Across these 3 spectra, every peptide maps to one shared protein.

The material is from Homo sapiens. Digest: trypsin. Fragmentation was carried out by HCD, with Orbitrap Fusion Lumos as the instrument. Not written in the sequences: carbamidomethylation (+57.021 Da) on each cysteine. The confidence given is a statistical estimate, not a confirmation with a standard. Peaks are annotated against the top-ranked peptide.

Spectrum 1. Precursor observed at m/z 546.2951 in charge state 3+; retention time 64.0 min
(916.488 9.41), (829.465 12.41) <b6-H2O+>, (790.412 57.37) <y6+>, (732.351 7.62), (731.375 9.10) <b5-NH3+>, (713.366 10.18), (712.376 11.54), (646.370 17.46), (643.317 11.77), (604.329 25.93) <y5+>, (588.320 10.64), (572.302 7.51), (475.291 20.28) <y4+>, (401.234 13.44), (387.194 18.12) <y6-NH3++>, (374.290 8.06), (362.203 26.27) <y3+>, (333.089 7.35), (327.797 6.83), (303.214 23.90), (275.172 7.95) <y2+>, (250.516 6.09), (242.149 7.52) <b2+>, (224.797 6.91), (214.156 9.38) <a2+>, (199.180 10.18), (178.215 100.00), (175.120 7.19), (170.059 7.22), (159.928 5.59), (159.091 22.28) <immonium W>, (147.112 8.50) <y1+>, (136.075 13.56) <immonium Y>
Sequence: QLYK[GG]TVWEISQK (confidence 0.99)

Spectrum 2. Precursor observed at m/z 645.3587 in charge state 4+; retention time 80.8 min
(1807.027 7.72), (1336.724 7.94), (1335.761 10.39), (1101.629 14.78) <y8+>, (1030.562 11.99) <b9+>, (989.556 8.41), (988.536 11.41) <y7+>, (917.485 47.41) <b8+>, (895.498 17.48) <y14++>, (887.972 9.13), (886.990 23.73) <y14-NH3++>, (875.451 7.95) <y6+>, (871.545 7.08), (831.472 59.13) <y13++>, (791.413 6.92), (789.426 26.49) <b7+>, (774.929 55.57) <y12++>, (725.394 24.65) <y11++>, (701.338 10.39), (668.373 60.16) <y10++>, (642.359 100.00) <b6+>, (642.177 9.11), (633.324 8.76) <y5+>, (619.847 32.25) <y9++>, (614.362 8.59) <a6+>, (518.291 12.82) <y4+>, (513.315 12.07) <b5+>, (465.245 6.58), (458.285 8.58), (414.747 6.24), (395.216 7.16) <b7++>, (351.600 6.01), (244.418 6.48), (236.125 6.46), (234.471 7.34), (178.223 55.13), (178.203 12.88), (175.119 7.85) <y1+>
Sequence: RVLSGEFQIVNPHLLK[GG]DLTER (confidence 0.99)

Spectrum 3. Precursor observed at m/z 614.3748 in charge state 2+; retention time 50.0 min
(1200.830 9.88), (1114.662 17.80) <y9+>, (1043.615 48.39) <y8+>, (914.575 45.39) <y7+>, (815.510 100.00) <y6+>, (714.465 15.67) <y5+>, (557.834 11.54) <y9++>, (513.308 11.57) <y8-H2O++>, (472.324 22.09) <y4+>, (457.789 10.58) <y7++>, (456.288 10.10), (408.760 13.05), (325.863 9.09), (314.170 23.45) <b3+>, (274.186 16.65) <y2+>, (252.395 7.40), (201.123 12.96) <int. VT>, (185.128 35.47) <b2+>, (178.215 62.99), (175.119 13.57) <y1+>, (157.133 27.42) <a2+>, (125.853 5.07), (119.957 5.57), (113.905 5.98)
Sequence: LAEVTK[GG]VVVR (confidence 0.99)

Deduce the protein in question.
Ribonucleoside-diphosphate reductase large subunit (RRM1, P23921).

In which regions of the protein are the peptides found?
LAEVTKVVVR (466-475), RVLSGEFQIVNPHLLKDLTER (628-648), QLYKTVWEISQK (678-689).

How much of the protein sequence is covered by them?
Residues covered: 43; residues in the protein: 792; coverage: 5%.